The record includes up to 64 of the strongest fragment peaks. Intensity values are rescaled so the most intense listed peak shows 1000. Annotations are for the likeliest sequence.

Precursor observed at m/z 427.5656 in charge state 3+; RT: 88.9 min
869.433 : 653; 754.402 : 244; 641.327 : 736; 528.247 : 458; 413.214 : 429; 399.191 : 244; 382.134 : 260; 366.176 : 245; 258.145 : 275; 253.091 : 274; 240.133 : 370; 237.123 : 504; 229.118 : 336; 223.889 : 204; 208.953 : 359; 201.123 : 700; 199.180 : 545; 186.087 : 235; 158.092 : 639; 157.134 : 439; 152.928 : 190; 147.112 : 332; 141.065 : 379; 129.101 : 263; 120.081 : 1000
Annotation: y1+ +K at 147.11 | y3+ +HE at 413.21 | y4+ +D at 528.25 | y5+ +L at 641.33 | y6+ +I at 754.40 | y7+ +D at 869.43 | b2+ +NA at 186.09 | y1-H2O+ at 129.10 | y2-H2O+ at 258.15 | a2+ at 158.09 | internal-LDH at 366.18 | internal-DHE at 382.13
Likeliest peptide: NAILDILDHEK (0.99)
Theoretical neutral mass: 1279.6772 Da
Precursor error: -1.8 ppm
Explained intensity: 46%
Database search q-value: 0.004
Neutral mass: 1279.675 Da
Order not fixed by the main ion series: N1-A2, H9-E10

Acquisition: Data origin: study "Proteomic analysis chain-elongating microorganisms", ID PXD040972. Sample details: organism: Clostridium kluyveri-dominated enrichment culture; material: cell pellet; medium: mineral medium. Cleaved with trypsin. Spectra from Q Exactive, fragmentation method HCD.